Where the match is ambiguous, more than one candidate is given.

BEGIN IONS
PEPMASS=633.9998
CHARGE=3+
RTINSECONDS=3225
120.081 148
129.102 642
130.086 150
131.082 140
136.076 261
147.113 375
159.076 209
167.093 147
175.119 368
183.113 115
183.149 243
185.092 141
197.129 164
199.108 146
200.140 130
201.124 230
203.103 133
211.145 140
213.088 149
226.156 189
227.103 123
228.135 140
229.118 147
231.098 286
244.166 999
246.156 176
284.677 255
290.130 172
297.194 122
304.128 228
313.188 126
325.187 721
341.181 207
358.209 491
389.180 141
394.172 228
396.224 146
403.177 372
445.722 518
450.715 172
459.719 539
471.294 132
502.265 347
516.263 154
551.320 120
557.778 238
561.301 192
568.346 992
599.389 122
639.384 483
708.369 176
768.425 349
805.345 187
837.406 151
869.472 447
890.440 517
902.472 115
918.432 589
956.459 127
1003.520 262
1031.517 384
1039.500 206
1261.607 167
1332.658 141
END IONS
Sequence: [Carbamyl]-APEEHPTLLTEAPLNPK, 99%
Modified residues: carbamylation on the N-terminus
Monoisotopic mass: 1898.9738 Da
Precursor error: +2.0 ppm
Explained intensity: 71%
Residues the ladder does not order: A1-H5, P6-T7
Assigned peaks:
- y1+, 147.113
- y2+, 244.166
- y3+, 358.209
- y4+, 471.294
- y5+, 568.346
- y5++, 284.677
- y6+, 639.384
- y7+, 768.425
- y8+, 869.472
- b5++, 304.128
- b7+, 805.345
- b7++, 403.177
- b8+, 918.432
- b8++, 459.719
- b9+, 1031.517
- b9++, 516.263
- b11+, 1261.607
- y1-H2O+, 129.102
- y1-NH3+, 130.086
- y2-H2O+, 226.156
- y3-NH3+, 341.181
- y5-NH3+, 551.320
- b7-H2O++, 394.172
- b8-H2O++, 450.715
- b10-H2O++, 557.778
- a8+, 890.440
- a9+, 1003.520
- internal-PL-CO, 183.149
- internal-PT, 199.108
- internal-LN-CO, 200.140
- internal-TE-CO, 203.103
- internal-PL, 211.145
- internal-TE-H2O, 213.088
- internal-PE, 227.103
- internal-LN, 228.135
- internal-TE, 231.098
- internal-PLN, 325.187
- internal-APLN, 396.224

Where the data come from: The sample under study is from Homo sapiens. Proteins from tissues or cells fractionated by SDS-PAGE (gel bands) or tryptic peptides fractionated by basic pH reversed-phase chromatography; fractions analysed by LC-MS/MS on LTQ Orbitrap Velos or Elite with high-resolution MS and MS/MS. Sample conditions: clinical group: histologically normal; time: adult; material: urinary bladder; extract: SDS-PAGE gel protein fractionation; method: gel fractionation, LTQ Orbitrap Elite; fraction: 19. Ions fragmented via HCD.